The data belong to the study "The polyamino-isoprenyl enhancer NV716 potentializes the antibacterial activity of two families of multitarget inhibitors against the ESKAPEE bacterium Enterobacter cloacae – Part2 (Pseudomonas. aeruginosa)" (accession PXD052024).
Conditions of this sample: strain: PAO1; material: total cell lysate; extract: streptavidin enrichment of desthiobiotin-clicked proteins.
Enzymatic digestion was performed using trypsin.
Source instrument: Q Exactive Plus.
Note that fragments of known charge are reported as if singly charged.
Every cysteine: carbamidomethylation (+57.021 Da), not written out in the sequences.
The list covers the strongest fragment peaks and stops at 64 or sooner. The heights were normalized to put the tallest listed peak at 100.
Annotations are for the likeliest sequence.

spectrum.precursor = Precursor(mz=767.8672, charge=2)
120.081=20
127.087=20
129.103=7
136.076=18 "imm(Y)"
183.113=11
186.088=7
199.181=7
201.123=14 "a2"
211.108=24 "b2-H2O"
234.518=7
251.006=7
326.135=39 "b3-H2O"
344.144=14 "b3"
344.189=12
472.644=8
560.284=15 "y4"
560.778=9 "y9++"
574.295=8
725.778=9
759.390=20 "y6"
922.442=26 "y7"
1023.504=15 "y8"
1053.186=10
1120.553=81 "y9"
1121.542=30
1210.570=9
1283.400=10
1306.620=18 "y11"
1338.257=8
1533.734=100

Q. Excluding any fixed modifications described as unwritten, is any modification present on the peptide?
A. The answer is no.

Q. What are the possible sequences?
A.
1) EVDAPTYAQAWQR - secure

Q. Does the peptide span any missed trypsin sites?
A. It has none.

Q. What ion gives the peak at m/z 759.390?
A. Identity of m/z 759.390: y6 - the last 6 residues (AQAWQR), charge 1+.

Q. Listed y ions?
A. y4, y6, y7, y8, y9 and y11.

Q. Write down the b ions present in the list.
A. b3.